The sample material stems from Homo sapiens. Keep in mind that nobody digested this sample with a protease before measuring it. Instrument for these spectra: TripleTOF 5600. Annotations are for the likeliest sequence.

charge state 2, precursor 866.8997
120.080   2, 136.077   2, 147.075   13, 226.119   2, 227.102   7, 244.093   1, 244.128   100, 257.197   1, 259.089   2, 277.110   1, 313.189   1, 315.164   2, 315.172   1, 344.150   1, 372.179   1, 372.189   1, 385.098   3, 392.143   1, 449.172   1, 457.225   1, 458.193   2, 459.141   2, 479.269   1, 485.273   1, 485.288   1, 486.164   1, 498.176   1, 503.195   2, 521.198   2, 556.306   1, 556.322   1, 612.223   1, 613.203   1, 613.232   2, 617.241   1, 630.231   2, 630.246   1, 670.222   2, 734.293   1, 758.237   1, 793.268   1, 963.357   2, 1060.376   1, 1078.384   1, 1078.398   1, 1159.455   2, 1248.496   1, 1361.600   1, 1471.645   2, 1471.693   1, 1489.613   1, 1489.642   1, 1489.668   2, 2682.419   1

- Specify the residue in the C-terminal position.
  Q, glutamine.

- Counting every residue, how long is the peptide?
  It has 17 residues.

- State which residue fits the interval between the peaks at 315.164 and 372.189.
  Gap of 57.025 observed, consistent with residue mass 57.021 for glycine (G).

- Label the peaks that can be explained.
  120.080 = F immonium | 147.075 = y1+ | 226.119 = y2-H2O+ | 227.102 = y2-NH3+ | 244.128 = y2+ | 313.189 = internal AIGA | 315.164 = y3+ | 372.189 = y4+ | 392.143 = internal FED | 449.172 = internal DGFE | 458.193 = internal DIDN | 485.273 = y5+ | 498.176 = b5-NH3+ | 556.306 = y6+ | 612.223 = b6-H2O+ | 613.203 = b6-NH3+ | 630.231 = b6+ | 670.222 = b7-NH3+ | 963.357 = b9+ | 1060.376 = b10-H2O+ | 1078.398 = b10+ | 1159.455 = b11-H2O+ | 1248.496 = b12+ | 1361.600 = b13+ | 1471.645 = b15-H2O+ | 1489.642 = b15+

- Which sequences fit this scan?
  GDIDNDGFEDVAIGAPQ [confident]

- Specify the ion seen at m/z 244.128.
  For m/z 244.128, the assignment is y2+: the last 2 residues (PQ), charge 1+.

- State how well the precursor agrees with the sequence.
  The expected m/z is 866.8867, making the error +15.0 ppm.